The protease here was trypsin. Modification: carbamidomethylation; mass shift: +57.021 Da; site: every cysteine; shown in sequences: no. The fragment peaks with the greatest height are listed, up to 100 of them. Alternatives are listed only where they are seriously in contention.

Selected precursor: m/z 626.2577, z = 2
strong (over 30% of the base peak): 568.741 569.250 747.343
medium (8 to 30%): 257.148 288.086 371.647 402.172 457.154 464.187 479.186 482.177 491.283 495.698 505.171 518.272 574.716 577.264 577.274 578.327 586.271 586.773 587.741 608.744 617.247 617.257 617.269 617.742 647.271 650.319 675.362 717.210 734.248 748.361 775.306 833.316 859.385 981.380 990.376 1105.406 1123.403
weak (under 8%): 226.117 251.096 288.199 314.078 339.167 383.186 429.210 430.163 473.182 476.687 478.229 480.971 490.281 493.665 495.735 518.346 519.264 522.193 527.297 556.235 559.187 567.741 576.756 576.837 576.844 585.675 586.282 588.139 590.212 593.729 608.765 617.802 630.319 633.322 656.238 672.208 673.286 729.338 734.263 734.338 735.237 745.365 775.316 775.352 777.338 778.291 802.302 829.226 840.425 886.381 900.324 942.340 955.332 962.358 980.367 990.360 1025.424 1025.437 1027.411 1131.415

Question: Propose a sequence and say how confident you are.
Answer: DRFVNDY[Phospho]DK
Estimated confidence: almost certain

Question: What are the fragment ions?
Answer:
747.343  b6
568.741  y8²⁺
1105.406  b8
505.171  y3
518.272  b4
617.742  p-NH3²⁺
990.376  b7
833.316  y6
717.210  y5-NH3
734.248  y5
402.172  b3-NH3
617.247  p-H2O²⁺
482.177  y7-NH3²⁺
577.264  p-H3PO4²⁺
495.698  b7²⁺
588.139  internal NDY[Phospho]D
980.367  y7
490.281  a4
962.358  y7-H2O
729.338  b6-H2O